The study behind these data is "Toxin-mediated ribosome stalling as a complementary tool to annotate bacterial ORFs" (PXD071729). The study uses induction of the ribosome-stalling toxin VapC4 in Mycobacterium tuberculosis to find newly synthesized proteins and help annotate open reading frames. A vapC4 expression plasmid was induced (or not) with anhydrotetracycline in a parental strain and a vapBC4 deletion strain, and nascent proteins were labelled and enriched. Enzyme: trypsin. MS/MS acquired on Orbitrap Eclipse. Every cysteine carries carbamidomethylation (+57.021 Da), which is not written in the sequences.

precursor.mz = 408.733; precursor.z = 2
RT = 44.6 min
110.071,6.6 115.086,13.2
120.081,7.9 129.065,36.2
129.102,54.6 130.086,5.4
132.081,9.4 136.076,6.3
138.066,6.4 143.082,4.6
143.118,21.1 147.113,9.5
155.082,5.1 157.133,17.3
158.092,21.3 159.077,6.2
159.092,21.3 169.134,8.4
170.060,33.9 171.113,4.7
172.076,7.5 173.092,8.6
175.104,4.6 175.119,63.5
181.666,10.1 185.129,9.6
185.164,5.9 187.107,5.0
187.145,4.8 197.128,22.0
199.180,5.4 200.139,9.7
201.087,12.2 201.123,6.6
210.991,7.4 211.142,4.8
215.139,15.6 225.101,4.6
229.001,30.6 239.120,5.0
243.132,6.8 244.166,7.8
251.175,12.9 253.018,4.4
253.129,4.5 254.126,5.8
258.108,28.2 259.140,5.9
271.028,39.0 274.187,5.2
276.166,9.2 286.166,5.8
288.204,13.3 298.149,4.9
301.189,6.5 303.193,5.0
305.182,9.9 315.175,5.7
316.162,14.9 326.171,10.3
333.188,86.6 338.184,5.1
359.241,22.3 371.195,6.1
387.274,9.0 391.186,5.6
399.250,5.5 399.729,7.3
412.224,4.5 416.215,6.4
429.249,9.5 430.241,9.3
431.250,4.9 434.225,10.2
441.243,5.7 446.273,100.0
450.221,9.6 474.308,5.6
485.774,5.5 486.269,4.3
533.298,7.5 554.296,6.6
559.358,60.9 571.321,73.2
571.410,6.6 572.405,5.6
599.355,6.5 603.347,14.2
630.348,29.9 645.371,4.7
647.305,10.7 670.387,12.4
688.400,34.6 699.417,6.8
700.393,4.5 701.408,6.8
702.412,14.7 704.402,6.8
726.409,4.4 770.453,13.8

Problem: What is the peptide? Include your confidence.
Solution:
1. GAELLGTR [0.99]

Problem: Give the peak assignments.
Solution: 129.065 b2 | 158.092 y1-NH3 | 175.119 y1 | 258.108 b3 | 259.140 y2-NH3 | 276.166 y2 | 315.175 y3-H2O | 316.162 y3-NH3 | 333.188 y3 | 371.195 b4 | 399.729 precursor-H2O^2 | 429.249 y4-NH3 | 446.273 y4 | 559.358 y5 | 670.387 y6-H2O | 688.400 y6